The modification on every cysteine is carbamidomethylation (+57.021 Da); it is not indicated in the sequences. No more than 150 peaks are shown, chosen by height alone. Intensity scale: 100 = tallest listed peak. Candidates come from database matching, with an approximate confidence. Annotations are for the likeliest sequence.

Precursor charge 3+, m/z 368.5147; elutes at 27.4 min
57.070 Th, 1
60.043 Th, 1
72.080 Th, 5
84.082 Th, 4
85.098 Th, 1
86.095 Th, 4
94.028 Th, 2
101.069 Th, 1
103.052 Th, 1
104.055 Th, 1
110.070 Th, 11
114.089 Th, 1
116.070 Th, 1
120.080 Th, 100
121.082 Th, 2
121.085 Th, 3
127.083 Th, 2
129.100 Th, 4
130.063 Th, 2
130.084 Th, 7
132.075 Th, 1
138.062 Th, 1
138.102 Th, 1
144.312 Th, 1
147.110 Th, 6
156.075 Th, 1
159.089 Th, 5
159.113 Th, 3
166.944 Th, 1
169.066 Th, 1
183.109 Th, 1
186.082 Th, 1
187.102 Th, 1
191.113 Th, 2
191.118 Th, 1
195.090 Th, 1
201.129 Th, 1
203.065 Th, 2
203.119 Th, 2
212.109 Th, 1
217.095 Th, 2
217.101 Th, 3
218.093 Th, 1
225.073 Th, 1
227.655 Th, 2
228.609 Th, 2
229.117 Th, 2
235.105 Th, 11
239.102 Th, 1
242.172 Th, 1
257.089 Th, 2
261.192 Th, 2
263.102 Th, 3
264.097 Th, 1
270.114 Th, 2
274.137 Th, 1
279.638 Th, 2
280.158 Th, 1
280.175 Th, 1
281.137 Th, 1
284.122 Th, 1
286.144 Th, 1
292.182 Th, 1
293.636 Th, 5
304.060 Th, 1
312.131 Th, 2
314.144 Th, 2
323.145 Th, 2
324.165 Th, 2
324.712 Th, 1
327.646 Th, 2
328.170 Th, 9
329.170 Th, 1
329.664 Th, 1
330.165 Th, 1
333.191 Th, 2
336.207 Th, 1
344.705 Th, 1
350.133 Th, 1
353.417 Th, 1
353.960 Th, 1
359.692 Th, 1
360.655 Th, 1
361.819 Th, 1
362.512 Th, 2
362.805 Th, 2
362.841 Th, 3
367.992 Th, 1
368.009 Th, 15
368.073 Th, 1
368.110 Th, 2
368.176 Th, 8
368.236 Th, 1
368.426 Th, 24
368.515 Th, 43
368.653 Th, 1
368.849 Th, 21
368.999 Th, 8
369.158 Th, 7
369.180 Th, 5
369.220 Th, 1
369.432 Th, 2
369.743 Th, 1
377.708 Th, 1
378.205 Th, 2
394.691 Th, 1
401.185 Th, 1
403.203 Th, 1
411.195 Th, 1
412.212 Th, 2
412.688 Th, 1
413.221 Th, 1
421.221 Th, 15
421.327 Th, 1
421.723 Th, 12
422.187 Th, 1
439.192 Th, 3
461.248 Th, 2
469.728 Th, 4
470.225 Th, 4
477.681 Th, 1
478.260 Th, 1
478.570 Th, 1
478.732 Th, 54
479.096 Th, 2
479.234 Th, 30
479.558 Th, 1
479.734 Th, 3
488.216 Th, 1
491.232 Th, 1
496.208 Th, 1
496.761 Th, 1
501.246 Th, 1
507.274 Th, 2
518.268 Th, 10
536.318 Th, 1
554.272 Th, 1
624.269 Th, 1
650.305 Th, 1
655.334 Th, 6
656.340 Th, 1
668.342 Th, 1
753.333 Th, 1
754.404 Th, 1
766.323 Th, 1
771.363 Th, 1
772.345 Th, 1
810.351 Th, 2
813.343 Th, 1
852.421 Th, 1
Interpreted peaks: 72.080 imm V; 84.082 imm K-NH3; 110.070 imm H; 120.080 imm F; 121.082 imm F isotope; 130.084 y1-NH3+; 147.110 y1+; 159.089 imm W; 203.065 internal DS; 235.105 a2+; 263.102 b2+; 293.636 b5++; 323.145 internal HGQ; 324.165 internal SVH; 328.170 y5++; 333.191 y2+; 350.133 b3+; 362.512 parent-H2O+++; 362.841 parent-NH3+++; 368.515 parent+++; 368.849 parent+++ isotope; 369.180 parent+++ 2nd isotope; 377.708 y6++; 412.212 y7-H2O++; 421.221 y7++; 421.723 y7++ isotope; 439.192 internal DSVH; 461.248 y3+; 469.728 y8-H2O++; 470.225 y8-H2O++ isotope; 478.732 y8++; 479.234 y8++ isotope; 479.734 y8++ 2nd isotope; 501.246 y4-NH3+; 518.268 y4+; 655.334 y5+; 656.340 y5+ isotope; 753.333 b7-H2O+; 754.404 y6+
Peptide: FDSVHGQWK
P(correct): 99%
Mods: none; Elemental formula: C51H70N14O14; Theoretical neutral mass: 1102.5196 Da; Precursor mass error: +2.4 ppm; Share of listed intensity explained: 67%

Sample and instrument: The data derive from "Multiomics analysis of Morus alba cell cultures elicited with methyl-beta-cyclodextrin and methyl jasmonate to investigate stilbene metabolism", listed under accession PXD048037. Species sampled: Morus alba. Sample details: material: suspension culture cells; extract: total protein, phenol extraction, tryptic digest. Protein cleavage by trypsin. Instrument and fragmentation method: 6550 iFunnel Q-TOF LC/MS, CID.